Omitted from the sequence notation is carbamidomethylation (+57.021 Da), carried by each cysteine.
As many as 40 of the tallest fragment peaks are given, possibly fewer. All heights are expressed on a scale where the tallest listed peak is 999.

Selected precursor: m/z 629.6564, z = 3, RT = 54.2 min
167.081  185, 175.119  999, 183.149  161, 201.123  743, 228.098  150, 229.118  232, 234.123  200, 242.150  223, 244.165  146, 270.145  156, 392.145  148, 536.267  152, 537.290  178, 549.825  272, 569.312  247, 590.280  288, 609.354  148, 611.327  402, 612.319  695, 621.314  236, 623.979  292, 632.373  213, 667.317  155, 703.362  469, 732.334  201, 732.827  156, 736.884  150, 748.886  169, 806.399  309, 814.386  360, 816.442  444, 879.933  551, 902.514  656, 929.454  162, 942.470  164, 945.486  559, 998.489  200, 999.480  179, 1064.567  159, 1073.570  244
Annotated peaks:
y8: 945.486
y14++: 879.933
y6: 703.362
y7: 816.442
b6: 814.386
b13++: 806.399
prec-NH3+++: 623.979
y5: 590.280
y9: 1073.570
y9++: 537.290
y12++: 748.886
b7: 942.470
b5: 667.317
b8++: 536.267
FDE internal: 392.145
Rank 1: KFDEFFKELLENAEK
Assignment confidence: very high
PTMs: none | Molecular formula: C88H131N19O27 | Calculated mass: 1885.9462 Da | Matched intensity: 38% | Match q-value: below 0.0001 | Protein match: Glypican-4 (GPC4, O75487) | Order not fixed by the main ion series: F2-D3, E4-F5, E11-A13, E14-K15

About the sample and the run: The origin of the sample is Homo sapiens. Experimental condition: strain: HEK-293T; material: cells; genotype: Flag empty vector; treatment: anti-Flag immunoprecipitation; time: 48 h after transfection; extract: Flag M2-agarose pull-down, SDS-PAGE. The sample was digested using trypsin. Acquired on Orbitrap Fusion Lumos with HCD.